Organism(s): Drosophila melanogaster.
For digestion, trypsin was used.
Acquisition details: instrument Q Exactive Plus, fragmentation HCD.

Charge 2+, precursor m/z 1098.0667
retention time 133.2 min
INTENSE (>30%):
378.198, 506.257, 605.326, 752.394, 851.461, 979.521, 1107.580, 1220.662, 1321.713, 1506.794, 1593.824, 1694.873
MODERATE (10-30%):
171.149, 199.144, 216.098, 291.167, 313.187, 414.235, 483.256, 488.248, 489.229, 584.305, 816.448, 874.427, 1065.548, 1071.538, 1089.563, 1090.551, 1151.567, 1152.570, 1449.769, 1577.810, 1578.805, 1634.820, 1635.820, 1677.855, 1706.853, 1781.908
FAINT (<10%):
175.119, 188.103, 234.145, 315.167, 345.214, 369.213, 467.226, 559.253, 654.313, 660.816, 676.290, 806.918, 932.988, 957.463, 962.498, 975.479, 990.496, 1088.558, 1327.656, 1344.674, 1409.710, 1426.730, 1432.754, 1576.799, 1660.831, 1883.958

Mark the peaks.
234.145: y2, 291.167: y3, 378.198: y4, 506.257: y5, 605.326: y6, 752.394: y7, 851.461: y8, 979.521: y9, 1107.580: y10, 1220.662: y11, 1321.713: y12, 1449.769: y13, 1506.794: y14, 1593.824: y15, 1694.873: y16, 1781.908: y17, 199.144: b2, 313.187: b3, 414.235: b4, 874.427: b9, 975.479: b10, 1088.558: b11, 1344.674: b13, 488.248: y5-H2O, 489.229: y5-NH3, 962.498: y9-NH3, 1090.551: y10-NH3, 1432.754: y13-NH3, 1576.799: y15-NH3, 1677.855: y16-NH3, 990.496: y19-NH3 2+, 483.256: b5-H2O, 584.305: b6-H2O, 957.463: b10-H2O, 1071.538: b11-NH3, 1327.656: b13-NH3, 1426.730: b14-NH3, 171.149: a2, 1089.563: precursor-NH3 2+, 188.103: NT-CO internal, 216.098: NT internal, 315.167: VNT internal, 1577.810: y15-NH3 isotope, 1578.805: y15-NH3 2nd isotope

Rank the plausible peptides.
VVNTSTSGQTLQQVFVQSGSK
P(correct): 0.99

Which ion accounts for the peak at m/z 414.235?
The signal at m/z 414.235 corresponds to b4, namely the first 4 residues (VVNT), charge 1+.

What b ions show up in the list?
b2, b3, b4, b9, b10, b11 and b13.

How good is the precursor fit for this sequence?
We calculate m/z 1098.0688, so the error is -1.9 ppm.